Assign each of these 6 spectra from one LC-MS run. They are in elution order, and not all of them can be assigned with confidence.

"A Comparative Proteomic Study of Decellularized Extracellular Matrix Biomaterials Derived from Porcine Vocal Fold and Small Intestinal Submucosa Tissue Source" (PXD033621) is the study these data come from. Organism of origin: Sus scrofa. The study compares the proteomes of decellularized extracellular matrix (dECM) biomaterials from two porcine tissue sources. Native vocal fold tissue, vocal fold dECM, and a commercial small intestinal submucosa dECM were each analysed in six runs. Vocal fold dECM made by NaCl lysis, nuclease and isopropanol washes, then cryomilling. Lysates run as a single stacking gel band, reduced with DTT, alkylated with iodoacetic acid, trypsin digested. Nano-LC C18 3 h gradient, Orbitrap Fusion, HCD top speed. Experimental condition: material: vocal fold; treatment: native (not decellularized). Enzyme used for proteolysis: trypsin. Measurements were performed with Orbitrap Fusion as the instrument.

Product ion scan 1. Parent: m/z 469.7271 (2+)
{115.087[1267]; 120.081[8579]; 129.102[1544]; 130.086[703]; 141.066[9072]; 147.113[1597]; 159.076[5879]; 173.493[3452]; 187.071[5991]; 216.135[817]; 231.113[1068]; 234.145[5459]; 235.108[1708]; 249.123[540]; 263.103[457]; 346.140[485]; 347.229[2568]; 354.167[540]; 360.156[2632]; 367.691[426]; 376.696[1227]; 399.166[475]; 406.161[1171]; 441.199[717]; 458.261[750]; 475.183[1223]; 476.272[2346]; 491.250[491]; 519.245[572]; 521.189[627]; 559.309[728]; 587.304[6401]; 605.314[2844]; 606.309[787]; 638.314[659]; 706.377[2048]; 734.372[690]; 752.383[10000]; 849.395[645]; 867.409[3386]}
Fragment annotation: 147.113 y1 +K, 234.145 y2 +S, 347.229 y3 +I, 476.272 y4 +E, 605.314 y5 +T(+27.99), 752.383 y6 +F, 376.696 y6^2, 867.409 y7 +D, 187.071 b2 +AD, 129.102 y1-H2O, 130.086 y1-NH3, 216.135 y2-H2O, 458.261 y4-H2O, 587.304 y5-H2O, 734.372 y6-H2O, 367.691 y6-H2O^2, 849.395 y7-H2O, 159.076 a2, 235.108 internal-DF-CO, 263.103 internal-DF, 406.161 internal-FT(+27.99)E, 519.245 internal-FT(+27.99)EI, 521.189 internal-DFT(+27.99)E, 120.081 immonium F
Peptide candidates:
#1 ADFT(+27.99)EISK | 0.90
Modifications: formylation on T4
Cleavages seen: 7 of 7
Order not fixed by the main ion series: none

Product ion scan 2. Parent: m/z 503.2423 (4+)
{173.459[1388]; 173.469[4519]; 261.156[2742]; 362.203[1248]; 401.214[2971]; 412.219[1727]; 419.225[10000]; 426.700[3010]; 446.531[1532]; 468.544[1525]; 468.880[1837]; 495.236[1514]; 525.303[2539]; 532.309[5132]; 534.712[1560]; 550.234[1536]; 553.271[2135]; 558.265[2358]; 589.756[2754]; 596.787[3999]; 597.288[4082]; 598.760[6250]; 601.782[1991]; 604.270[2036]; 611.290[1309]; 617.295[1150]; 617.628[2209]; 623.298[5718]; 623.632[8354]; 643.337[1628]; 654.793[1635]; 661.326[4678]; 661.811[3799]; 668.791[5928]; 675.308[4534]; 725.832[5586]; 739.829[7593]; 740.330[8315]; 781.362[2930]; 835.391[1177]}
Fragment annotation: 261.156 y2 +NK, 362.203 y3 +T, 419.225 y4 +G, 532.309 y5 +L, 550.234 y10^2, 598.760 y11^2 +P, 835.391 y15^2, 401.214 y4-H2O, 643.337 y6-H2O, 589.756 y11-H2O^2, 412.219 internal-PTVN, 525.303 internal-PTVNL
Peptide candidates:
#1 AAPTVNLFPPSSEELGTNK, carrying a calcium ion in place of two protons (+37.947 Da) at an undetermined site | 0.40

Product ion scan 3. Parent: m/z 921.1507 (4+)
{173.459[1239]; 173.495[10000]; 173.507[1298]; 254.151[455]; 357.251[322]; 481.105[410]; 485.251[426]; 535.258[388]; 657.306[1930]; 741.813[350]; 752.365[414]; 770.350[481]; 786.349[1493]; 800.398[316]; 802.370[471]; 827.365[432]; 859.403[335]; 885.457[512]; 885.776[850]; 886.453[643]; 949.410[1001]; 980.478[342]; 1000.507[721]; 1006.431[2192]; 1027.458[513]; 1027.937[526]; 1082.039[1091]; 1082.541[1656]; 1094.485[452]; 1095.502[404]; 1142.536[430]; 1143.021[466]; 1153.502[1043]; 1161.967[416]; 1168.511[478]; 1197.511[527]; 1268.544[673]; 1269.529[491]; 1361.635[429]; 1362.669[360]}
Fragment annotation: none
Peptide candidates: none found

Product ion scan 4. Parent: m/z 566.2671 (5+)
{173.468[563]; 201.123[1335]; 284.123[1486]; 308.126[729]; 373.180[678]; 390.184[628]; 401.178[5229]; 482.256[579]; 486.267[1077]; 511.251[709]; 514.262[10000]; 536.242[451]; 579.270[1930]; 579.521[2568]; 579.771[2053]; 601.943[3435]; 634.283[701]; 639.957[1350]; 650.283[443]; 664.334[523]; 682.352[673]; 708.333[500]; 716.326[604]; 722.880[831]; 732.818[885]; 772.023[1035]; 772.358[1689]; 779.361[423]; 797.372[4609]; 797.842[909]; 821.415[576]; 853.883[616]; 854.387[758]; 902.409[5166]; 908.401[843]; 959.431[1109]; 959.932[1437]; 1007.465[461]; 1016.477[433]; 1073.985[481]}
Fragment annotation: none
Peptide candidates: no confident match

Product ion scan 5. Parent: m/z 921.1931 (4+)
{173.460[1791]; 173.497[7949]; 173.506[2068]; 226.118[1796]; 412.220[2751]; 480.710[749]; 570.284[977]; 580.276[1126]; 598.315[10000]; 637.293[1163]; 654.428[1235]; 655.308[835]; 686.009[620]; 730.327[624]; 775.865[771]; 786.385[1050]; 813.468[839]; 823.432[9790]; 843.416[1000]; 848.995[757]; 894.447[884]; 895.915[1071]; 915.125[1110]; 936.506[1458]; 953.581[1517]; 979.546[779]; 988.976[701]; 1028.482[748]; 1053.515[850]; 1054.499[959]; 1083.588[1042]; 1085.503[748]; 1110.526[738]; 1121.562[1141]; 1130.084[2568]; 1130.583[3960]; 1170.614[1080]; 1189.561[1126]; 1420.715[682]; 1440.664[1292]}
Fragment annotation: none
Peptide candidates: no confident match

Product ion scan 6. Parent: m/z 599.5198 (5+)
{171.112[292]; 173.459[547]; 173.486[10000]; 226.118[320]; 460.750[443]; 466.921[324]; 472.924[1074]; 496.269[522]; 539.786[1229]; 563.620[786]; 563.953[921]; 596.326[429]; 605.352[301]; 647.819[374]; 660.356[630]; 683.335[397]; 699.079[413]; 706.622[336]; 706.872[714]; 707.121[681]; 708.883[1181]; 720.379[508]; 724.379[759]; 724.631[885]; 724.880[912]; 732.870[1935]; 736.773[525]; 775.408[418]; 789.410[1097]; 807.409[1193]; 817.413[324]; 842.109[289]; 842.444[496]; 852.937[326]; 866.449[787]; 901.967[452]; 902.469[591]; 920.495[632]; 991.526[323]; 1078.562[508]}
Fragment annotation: 605.352 y5, 720.379 y6 +D, 807.409 y7 +S, 920.495 y8 +L, 460.750 y8^2, 991.526 y9 +A, 496.269 y9^2, 1078.562 y10 +S, 539.786 y10^2, 596.326 y11^2 +L, 660.356 y13^2 +GA, 708.883 y14^2 +P, 472.924 y14^3, 842.109 y24^3, 171.112 b2 +VA, 732.870 b14^2, 789.410 b15^2 +L, 866.449 b17^2 +PG, 901.967 b18^2 +A, 226.118 internal-PGA, 842.444 y24^3 iso1, 902.469 b18^2 iso1
Peptide candidates:
#1 VADALTK(+58.01)AVGHLDDLPGALSALSDLHAHK | 0.30